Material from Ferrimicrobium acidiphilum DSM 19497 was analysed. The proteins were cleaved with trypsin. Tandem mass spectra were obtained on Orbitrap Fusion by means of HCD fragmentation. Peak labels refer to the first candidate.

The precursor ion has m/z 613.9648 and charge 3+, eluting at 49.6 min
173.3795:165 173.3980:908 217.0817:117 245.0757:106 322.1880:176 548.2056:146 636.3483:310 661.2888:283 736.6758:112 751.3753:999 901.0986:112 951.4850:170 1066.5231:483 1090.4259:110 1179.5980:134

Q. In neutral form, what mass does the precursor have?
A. Neutral mass: 1838.873 Da; formula: (m/z − 1.00728) × 3.

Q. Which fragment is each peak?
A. y_2 322.1880, y_5 636.3483, y_6 751.3753, y_8 951.4850, y_9 1066.5231, y_10 1179.5980, b_2 245.0757, b_5 548.2056, b_6 661.2888, a_2 217.0817

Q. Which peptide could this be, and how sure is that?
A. DEVGM(ox)IIDSLDSNIFR (secure)